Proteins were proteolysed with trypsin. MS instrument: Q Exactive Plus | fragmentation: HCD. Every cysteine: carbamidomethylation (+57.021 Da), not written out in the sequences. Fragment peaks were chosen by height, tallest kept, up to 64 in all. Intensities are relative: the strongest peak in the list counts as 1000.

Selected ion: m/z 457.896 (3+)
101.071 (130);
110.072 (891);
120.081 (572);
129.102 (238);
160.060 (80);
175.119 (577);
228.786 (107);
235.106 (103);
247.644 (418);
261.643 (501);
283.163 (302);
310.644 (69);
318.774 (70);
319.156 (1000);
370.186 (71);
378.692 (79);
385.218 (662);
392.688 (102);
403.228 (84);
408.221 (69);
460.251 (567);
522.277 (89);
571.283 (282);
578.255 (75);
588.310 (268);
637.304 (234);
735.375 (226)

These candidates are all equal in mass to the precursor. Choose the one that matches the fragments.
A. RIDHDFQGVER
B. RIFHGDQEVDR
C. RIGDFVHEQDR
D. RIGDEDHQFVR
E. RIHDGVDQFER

Answer: A
How many b and y ions match? 11 for A, 1 for B, 1 for C, 2 for D and 3 for E.

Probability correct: 0.99
Assigned peaks:
| m/z | ion |
|---|---|
| 175.119 | y1 |
| 403.228 | y3 |
| 460.251 | y4 |
| 588.310 | y5 |
| 735.375 | y6 |
| 385.218 | b3 |
| 522.277 | b4 |
| 261.643 | b4²⁺ |
| 637.304 | b5 |
| 319.156 | b5²⁺ |
| 392.688 | b6²⁺ |
| 571.283 | y5-NH3 |
| 310.644 | b5-NH3²⁺ |
| 101.071 | immonium Q |
| 110.072 | immonium H |
| 120.081 | immonium F |